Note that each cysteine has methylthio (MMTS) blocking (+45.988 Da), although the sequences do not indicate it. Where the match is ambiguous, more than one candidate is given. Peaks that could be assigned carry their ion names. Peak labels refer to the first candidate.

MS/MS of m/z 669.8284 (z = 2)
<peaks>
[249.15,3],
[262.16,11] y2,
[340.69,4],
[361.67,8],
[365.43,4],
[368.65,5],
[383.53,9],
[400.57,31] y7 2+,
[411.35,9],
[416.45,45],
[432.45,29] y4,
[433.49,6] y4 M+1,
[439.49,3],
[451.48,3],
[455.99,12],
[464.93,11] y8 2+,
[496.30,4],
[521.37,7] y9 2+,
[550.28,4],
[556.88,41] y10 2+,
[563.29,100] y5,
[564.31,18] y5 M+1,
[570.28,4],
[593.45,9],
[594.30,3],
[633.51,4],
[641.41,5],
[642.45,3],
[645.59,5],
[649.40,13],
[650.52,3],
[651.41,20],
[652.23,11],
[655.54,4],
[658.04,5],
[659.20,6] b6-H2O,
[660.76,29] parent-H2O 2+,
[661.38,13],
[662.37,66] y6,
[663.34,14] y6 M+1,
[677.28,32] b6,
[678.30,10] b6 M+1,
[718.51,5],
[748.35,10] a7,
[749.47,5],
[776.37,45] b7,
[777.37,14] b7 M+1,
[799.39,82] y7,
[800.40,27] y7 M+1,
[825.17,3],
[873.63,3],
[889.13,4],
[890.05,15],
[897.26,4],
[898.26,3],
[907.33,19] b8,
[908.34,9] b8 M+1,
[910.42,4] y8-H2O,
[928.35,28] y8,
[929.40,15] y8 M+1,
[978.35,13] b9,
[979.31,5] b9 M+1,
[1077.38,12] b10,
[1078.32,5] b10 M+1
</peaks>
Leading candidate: [Gln->pyro-Glu]-QDALEHVMAVSR - very high
Formula: C56H91N17O19S
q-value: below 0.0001
Species: Bemisia tabaci
Precursor neutral mass: 1337.642 Da
Order taken from the database: Q1-D2, S11-R12

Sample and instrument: Sampled organism(s): Bemisia tabaci. Cleaved with trypsin. The instrument was LTQ Orbitrap Velos. Expect fragment mass errors of up to 0.5 m/z.